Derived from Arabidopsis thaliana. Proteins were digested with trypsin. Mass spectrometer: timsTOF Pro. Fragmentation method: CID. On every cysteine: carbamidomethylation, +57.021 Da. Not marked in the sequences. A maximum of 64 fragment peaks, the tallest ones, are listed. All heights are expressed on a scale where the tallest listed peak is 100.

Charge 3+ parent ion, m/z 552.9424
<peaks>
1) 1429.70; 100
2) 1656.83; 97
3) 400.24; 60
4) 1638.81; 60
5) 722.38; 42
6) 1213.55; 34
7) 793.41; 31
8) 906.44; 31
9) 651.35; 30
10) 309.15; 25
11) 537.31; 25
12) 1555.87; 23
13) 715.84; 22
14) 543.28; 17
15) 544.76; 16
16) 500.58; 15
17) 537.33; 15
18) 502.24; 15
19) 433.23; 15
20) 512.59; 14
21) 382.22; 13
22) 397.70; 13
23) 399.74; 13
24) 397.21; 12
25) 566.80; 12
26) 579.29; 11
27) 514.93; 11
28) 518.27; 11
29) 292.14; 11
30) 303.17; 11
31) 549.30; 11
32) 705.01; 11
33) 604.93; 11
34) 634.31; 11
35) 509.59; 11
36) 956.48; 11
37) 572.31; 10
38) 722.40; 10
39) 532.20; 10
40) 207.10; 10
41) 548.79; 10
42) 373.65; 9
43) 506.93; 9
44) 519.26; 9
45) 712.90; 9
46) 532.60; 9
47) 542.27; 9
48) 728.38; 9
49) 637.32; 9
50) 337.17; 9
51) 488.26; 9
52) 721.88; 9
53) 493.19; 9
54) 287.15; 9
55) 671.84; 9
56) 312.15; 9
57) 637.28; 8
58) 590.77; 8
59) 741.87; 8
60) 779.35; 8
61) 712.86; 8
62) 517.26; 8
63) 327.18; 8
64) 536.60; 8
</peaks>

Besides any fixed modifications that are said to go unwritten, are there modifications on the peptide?
Modifications to report: none.

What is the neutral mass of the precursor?
1655.805 Da = 3 × (m/z − 1.00728).

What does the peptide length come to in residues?
It contains 15 residues.

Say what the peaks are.
y8^2 397.21, y4 400.24, y14^3 514.93, b5 572.31, y6-NH3 634.31, y6 651.35, y12^2 671.84, y7 722.38, b14^2 741.87, y8 793.41, y9 956.48, y13 1429.70, p 1656.83

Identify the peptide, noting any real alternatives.
  NLSKEEYAANHPAGR 99%